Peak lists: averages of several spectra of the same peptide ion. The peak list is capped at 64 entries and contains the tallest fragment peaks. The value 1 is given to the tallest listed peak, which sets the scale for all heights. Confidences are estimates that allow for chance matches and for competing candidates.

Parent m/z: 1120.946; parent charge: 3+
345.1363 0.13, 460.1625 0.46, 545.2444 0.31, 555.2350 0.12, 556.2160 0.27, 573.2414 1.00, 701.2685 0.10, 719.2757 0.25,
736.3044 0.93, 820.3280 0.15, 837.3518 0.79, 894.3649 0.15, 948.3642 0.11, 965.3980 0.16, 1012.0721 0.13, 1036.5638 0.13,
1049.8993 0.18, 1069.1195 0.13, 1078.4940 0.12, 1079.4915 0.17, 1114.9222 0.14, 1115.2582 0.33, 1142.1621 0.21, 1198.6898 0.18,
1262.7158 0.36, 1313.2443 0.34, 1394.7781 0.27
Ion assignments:
345.1363: b3
460.1625: b4
545.2444: a5
555.2350: b5-H2O
556.2160: b5-NH3
573.2414: b5
719.2757: b6-NH3
736.3044: b6
820.3280: b7-NH3
837.3518: b7
894.3649: b8
948.3642: b9-NH3
965.3980: b9
1012.0721: y18^2
1078.4940: b10
1114.9222: parent-H2O^3
1115.2582: parent-NH3^3
1142.1621: y20^2
1198.6898: y21^2
1262.7158: y23^2
1313.2443: y24^2
1394.7781: y25^2
Candidate: TNEDLYTGALFLLFLSTLSLIGGWLHLQPK [high, 90%]
Mods: none; Formula: C160H246N36O43; Monoisotopic mass: 3359.8170 Da; Source protein: Photosystem I P700 chlorophyll a apoprotein A2 (psaB, P04967); Residues: 131-160; Species: Zea mays

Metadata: The sample comes from Zea mays. Fragmentation = CID.